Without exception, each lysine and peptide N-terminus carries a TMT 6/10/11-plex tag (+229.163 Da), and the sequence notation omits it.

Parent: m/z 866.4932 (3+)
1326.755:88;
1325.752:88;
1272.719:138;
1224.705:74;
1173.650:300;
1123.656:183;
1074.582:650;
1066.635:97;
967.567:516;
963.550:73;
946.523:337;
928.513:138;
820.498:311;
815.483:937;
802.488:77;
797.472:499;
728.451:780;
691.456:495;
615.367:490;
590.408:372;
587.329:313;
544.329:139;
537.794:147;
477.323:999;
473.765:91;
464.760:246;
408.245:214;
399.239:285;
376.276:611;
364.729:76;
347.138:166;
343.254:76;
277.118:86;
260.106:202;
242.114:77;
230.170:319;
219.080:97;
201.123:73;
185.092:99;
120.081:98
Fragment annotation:
- 120.08: F immonium
- 201.12: internal LS
- 219.08: internal SM
- 230.17: cleaved tag
- 260.11: internal MQ
- 277.12: internal FE
- 343.25: b_1+
- 347.14: internal SMQ
- 376.28: y_1+
- 477.32: y_2+
- 544.33: b_3+
- 590.41: y_3+
- 615.37: b_4+
- 691.46: y_4+
- 728.45: b_5+
- 797.47: b_6-H2O+
- 802.49: y_5-H2O+
- 815.48: b_6+
- 820.50: y_5+
- 928.51: b_7-H2O+
- 946.52: b_7+
- 967.57: y_6+
- 1066.64: y_7+
- 1074.58: b_8+
- 1123.66: y_8+
- 1173.65: b_9+
- 1224.71: y_9+
- 1272.72: b_10+
- 1325.75: y_10+
- 1326.76: y_10+ 13C
Assignment: INSALSMQVVTTGVFETLTK
Chance of being right: 0.99
Precursor mass error: +1.0 ppm
Matched intensity: 85%
Backbone bonds with an ion: 18 of 19
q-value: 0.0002
From protein: Neprilysin-like 21 (Nepl21, Q9Y136)
Location: 80-99
Organism: Drosophila melanogaster
Order not fixed by the main ion series: N2-S3

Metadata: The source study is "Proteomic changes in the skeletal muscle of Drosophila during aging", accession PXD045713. Species: Drosophila melanogaster. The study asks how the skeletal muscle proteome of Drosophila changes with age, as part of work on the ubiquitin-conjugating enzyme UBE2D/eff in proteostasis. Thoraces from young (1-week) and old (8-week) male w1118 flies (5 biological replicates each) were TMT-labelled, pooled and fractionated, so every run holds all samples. Experimental condition: run type: fraction series; strain: w1118; material: thorax (skeletal muscle), male; mixed conditions: age 1 week and 8 weeks; fraction: 13. Digest: trypsin. MS instrument: Orbitrap Fusion | fragmentation: HCD.